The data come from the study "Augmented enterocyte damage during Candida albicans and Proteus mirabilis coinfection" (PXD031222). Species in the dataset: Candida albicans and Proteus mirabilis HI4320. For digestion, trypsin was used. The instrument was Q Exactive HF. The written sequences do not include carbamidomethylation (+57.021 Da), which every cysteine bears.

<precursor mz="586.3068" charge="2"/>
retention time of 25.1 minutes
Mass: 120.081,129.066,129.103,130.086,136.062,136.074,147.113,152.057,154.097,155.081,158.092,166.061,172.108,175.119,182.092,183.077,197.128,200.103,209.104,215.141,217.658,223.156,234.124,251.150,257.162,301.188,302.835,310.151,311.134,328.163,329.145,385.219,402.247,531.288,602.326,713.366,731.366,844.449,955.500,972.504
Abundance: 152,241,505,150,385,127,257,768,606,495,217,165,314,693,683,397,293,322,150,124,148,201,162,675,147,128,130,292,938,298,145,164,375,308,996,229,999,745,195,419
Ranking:
  QAQLEAEQVR (0.99)
Mods: none
Monoisotopic mass: 1170.5993 Da
Source protein: Signal recognition particle receptor FtsY (ftsY, B4EX04)
Order taken from the database: Q1-A2, Q8-V9
Assignments:
158.092 → y1-NH3
172.108 → a2
175.119 → y1
182.092 → b2-H2O
183.077 → b2-NH3
200.103 → b2
257.162 → y2-NH3
310.151 → b3-H2O
311.134 → b3-NH3
328.163 → b3
329.145 → internal AEQ
385.219 → y3-NH3
402.247 → y3
531.288 → y4
602.326 → y5
713.366 → y6-H2O
731.366 → y6
844.449 → y7
972.504 → y8